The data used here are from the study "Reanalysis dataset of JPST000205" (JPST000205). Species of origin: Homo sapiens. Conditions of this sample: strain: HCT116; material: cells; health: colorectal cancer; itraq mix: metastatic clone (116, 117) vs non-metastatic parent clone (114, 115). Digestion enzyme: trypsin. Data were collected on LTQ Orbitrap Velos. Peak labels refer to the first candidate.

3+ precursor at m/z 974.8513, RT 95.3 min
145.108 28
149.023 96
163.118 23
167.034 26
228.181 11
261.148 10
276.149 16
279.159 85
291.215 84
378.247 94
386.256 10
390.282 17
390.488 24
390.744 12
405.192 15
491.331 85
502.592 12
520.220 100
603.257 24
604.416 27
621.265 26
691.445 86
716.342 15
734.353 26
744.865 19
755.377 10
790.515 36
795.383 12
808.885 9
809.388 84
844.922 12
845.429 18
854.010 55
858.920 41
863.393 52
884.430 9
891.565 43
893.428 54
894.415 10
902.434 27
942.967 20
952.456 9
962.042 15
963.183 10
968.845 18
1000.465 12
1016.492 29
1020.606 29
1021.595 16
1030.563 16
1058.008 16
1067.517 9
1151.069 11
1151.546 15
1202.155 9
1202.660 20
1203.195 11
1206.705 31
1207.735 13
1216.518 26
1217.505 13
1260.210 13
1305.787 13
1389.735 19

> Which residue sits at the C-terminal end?
It is lysine (K).

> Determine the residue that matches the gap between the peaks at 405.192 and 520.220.
The gap equals 115.028 and corresponds to aspartate (D), which has a residue mass of 115.027.

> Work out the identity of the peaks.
[(291.215, "y_1 +K(+144.10)"), (378.247, "y_2 +S"), (491.331, "y_3 +L"), (604.416, "y_4 +I"), (691.445, "y_5 +S"), (790.515, "y_6 +V"), (891.565, "y_7 +T"), (1020.606, "y_8 +E"), (1206.705, "y_10 +SV"), (1305.787, "y_11 +V"), (854.010, "y_13++ +K(+144.10)E"), (962.042, "y_15++ +TD"), (1202.155, "y_19++"), (276.149, "b_1 +(+144.10)-M"), (405.192, "b_2 +E"), (520.220, "b_3 +D"), (621.265, "b_4 +T"), (734.353, "b_5 +L"), (863.393, "b_6 +E"), (1216.518, "b_9 +HTD"), (744.865, "b_10++ +K(+144.10)"), (809.388, "b_11++ +E"), (858.920, "b_12++ +V"), (902.434, "b_13++ +S"), (1016.492, "b_15++ +VE"), (603.257, "b_4-H2O"), (716.342, "b_5-H2O"), (893.428, "b_13-H2O++"), (942.967, "b_14-H2O++"), (1058.008, "b_16-H2O++"), (1151.069, "b_18-H2O++"), (1151.546, "b_18-NH3++"), (968.845, "p-H2O+++"), (145.108, "intact tag"), (1202.660, "y_19++ isotope")]

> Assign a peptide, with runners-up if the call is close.
  (+144.10)-MEDTLEHTDK(+144.10)EVSVETVSILSK(+144.10) (0.99)

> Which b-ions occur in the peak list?
b1, b2, b3, b4, b5, b6, b9, b10, b11, b12, b13 and b15.

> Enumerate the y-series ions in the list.
y1, y2, y3, y4, y5, y6, y7, y8, y10, y11, y13, y15 and y19.